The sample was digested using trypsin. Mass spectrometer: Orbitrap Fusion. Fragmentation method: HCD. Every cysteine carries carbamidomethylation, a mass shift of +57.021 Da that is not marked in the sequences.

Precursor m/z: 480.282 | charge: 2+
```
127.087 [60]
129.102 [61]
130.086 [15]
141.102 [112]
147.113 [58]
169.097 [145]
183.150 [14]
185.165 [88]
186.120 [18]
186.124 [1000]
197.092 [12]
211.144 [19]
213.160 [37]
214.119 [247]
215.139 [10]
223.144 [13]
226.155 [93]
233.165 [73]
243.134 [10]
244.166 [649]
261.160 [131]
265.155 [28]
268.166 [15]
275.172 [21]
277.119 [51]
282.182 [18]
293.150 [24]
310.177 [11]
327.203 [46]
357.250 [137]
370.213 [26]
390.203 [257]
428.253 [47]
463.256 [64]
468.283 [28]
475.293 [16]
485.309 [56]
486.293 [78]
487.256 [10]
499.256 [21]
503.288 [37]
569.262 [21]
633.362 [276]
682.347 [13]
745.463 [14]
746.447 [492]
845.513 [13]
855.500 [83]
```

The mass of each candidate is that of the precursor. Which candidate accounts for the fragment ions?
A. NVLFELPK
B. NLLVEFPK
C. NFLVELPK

A, namely NVLFELPK. Matched fragment ions of the b and y series: 9 for A, 4 for B and 5 for C.

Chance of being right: 99%
Ion assignments:
- y1-H2O, 129.102
- y1-NH3, 130.086
- y1, 147.113
- int LP-CO, 183.150
- int VL-CO, 185.165
- a2, 186.124
- b2-NH3, 197.092
- int LP, 211.144
- int VL, 213.160
- b2, 214.119
- int EL-CO, 215.139
- y2-H2O, 226.155
- int LF-CO, 233.165
- int EL, 243.134
- y2, 244.166
- int LF, 261.160
- int FE, 277.119
- b3-NH3, 310.177
- b3, 327.203
- y3, 357.250
- int LFE, 390.203
- y4-H2O, 468.283
- y4, 486.293
- int FELP, 487.256
- int LFEL, 503.288
- y5, 633.362
- y6, 746.447
- y7, 845.513